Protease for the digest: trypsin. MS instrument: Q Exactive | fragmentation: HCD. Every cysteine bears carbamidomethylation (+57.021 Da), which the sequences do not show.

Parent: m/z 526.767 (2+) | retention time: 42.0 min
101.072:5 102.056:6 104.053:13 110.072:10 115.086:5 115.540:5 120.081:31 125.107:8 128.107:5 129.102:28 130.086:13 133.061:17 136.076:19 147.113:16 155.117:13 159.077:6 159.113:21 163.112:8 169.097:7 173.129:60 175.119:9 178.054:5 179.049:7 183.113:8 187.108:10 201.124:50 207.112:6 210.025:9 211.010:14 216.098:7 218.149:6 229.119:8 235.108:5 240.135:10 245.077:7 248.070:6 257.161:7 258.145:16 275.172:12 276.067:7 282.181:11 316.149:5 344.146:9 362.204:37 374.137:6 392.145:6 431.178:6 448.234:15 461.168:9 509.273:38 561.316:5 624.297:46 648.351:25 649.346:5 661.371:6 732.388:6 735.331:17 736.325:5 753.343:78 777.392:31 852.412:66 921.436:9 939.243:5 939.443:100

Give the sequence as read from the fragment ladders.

The precursor ion (m/z 526.767, charge 2+) has a neutral mass of 1051.519 Da.

From the C-terminus, the y series, with water plus one proton (19.018) as its origin:
y1 147.113: +128.095 = K
y2 275.172: +128.059 = Q
y3 362.204: +87.032 = S
y4 509.273: +147.069 = F
y5 624.297: +115.024 = D
y6 753.343: +129.046 = E
y7 852.412: +99.069 = V
y8 939.443: +87.031 = S
Difference between MH+ and the last y ion: 113.08 = L/I

The peptide matched here is LSVEDFSQK; its mass is calculated as 1051.519 Da. The masses do not tell L from I, so that choice is not read from the ladders.

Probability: 0.99
Fragment annotation:
101.072: immonium Q
102.056: immonium E
120.081: immonium F
129.102: y1-H2O
130.086: y1-NH3
147.113: y1
159.113: int SV-CO
169.097: int SV-H2O
173.129: a2
183.113: b2-H2O
187.108: int SV
201.124: b2
207.112: int FS-CO
216.098: int SQ
229.119: int VE
235.108: int FS
245.077: int ED
257.161: y2-H2O
258.145: y2-NH3
275.172: y2
282.181: b3-H2O
316.149: int SVE
344.146: int VED
362.204: y3
374.137: int EDF-H2O
392.145: int EDF
431.178: int SVED
509.273: y4
624.297: y5
735.331: y6-H2O
753.343: y6
852.412: y7
921.436: y8-H2O
939.443: y8